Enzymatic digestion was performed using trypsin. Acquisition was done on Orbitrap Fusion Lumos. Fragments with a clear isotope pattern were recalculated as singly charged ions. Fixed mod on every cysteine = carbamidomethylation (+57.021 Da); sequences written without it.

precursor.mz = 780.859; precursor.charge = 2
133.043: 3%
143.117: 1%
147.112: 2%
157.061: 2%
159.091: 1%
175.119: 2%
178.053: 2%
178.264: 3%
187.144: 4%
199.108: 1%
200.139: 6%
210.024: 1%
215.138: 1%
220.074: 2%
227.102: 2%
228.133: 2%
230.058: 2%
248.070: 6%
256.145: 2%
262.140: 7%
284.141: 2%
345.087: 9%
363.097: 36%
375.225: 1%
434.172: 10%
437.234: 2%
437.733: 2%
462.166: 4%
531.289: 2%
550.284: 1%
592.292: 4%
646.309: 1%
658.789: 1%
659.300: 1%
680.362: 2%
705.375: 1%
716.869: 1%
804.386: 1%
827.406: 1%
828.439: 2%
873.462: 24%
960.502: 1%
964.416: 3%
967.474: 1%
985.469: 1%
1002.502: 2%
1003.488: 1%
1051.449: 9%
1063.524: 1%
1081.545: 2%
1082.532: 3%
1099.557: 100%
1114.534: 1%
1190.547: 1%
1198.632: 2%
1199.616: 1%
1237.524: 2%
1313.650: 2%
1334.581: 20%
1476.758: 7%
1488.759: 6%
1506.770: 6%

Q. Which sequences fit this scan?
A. CSDVPEPAICGISR - 0.99

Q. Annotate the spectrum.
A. 133.043 (a(1)) | 175.119 (y(1)) | 199.108 (int(PE-28)) | 220.074 (a(2)) | 227.102 (int(PE)) | 230.058 (b(2)-18) | 248.070 (b(2)) | 345.087 (b(3)-18) | 363.097 (b(3)) | 434.172 (a(4)) | 437.234 (y(8)^2+) | 437.733 (y(8)^2+ isotope) | 462.166 (b(4)) | 550.284 (y(10)^2+) | 592.292 (y(5)) | 705.375 (y(6)) | 873.462 (y(8)) | 985.469 (y(9)-17) | 1002.502 (y(9)) | 1081.545 (y(10)-18) | 1082.532 (y(10)-17) | 1099.557 (y(10)) | 1198.632 (y(11)) | 1313.650 (y(12))

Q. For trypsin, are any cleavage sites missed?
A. There are none.

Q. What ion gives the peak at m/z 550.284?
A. mz=550.284; ion=y(10)^2+; description=the last 10 residues (PEPAICGISR), charge 2+